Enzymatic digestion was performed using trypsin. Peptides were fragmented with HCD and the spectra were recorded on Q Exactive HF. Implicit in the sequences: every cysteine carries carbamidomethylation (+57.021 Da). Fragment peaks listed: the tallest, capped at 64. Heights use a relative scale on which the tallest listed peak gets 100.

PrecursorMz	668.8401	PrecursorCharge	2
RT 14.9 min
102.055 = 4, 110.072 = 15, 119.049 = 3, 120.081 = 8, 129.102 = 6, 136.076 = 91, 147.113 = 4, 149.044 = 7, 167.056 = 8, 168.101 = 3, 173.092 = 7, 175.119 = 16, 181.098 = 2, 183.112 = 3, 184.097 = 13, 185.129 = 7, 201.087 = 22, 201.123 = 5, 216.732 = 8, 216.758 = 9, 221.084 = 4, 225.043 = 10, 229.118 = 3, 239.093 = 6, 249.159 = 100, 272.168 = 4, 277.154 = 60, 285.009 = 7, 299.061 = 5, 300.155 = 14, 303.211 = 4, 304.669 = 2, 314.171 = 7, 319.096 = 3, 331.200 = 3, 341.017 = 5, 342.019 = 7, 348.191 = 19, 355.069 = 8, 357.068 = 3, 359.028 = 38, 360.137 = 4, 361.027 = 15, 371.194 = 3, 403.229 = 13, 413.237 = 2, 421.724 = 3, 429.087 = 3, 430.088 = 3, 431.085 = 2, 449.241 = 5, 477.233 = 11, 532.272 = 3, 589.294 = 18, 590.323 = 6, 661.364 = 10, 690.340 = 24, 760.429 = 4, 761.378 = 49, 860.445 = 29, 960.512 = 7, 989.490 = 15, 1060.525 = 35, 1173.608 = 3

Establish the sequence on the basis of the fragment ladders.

The neutral mass calculated from the precursor m/z 668.8401 and charge 2+ is 1335.666 Da.

From a start of water plus a proton (19.018), the y ions read from the C-terminal end:
y1 175.119: +156.101 = R
y? 403.229: +228.110 = perhaps D + L/I, or E + V, or M + P (order unknown)
y? 532.272: +129.043 = E
y? 589.294: +57.022 = G
y? 690.340: +101.046 = T
y? 761.378: +71.038 = A
y? 860.445: +99.067 = V
y? 989.490: +129.045 = E
y? 1060.525: +71.035 = A
y? 1173.608: +113.083 = L/I
Last y -> MH+ (whole peptide): 163.06 = Y

The b-ion series, read from the N-terminus, with a start of 1.007 (one proton):
b2 277.154: +276.147 = perhaps L/I + Y (order unknown)
b3 348.191: +71.037 = A
b4 477.233: +129.042 = E

Combined: YLAEVATGE{228.110}R. These steps give only the mass of each gap. L stands for leucine or isoleucine, which have the same mass.

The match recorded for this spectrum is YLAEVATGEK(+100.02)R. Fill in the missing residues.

228.110 Da is K(+100.02), whose residues add up to 228.111.
The whole peptide comes to 1335.667 Da, against 1335.666 measured.

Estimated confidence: confident
Annotated peaks: imm(E) (102.055), imm(Y) (136.076), internal-AT (173.092), y1 (175.119), internal-LA (185.129), internal-AE (201.087), internal-EV-28 (201.123), internal-EV (229.118), a2 (249.159), b2 (277.154), internal-AEV (300.155), internal-LAE (314.171), b3 (348.191), internal-AEVA (371.194), y2 (403.229), internal-LAEV (413.237), y7-18^2 (421.724), a4 (449.241), b4 (477.233), y3 (532.272), y4 (589.294), y5 (690.340), y6 (761.378), y7 (860.445), y8 (989.490), y9 (1060.525), y10 (1173.608)